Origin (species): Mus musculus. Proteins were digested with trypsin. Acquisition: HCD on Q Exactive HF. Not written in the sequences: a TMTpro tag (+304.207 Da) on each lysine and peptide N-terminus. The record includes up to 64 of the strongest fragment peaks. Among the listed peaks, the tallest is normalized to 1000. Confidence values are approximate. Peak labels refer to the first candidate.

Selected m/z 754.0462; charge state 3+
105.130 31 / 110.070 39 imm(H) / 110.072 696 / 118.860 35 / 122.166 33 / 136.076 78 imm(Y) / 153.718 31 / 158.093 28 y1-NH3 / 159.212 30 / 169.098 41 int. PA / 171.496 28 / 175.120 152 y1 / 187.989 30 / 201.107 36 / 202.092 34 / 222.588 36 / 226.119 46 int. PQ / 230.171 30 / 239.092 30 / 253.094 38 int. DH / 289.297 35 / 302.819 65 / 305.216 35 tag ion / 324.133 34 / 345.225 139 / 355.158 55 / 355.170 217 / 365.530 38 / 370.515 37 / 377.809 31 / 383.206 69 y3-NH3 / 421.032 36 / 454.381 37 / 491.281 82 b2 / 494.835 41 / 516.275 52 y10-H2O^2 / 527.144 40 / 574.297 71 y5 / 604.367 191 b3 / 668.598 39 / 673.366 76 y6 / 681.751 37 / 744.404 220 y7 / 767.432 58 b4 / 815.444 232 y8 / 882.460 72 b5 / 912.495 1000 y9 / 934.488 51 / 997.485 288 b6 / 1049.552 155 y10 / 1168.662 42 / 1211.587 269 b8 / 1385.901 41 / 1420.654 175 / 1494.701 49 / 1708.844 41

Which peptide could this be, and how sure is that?
GELYDDVDHPAAVSSPQR
Probability: 99%